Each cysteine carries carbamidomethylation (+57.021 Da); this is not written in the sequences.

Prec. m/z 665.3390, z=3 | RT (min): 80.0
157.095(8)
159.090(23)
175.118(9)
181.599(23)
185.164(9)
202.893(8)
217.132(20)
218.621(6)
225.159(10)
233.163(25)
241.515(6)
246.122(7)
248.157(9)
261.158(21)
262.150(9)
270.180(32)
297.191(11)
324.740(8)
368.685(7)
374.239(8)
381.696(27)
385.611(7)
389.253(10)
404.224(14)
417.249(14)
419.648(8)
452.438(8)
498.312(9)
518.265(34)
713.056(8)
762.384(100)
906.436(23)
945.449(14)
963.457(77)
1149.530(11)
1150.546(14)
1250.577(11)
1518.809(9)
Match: GVLFLVDTWGGSPFNAASR [0.99]
Chemical formula: C92H136N24O26 | Error: -5.3 ppm | Bond coverage: 12 of 18 | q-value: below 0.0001 | Residues whose order the peaks leave open: G1-V2, L5-D7, G11-S12, P13-F14
Fragment matches: 157.10 -> b2 | 159.09 -> imm W | 175.12 -> y1 | 233.16 -> internal LF-CO | 261.16 -> internal LF | 262.15 -> y2 | 270.18 -> b3 | 374.24 -> internal LFL | 381.70 -> y7^2+ | 389.25 -> a4 | 404.22 -> y4 | 417.25 -> b4 | 518.27 -> y5 | 762.38 -> y7 | 906.44 -> y9 | 945.45 -> y10-H2O | 963.46 -> y10 | 1149.53 -> y11 | 1250.58 -> y12

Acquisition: Proteins were proteolysed with trypsin. Fragment spectra were generated by HCD and measured on Orbitrap Fusion Lumos.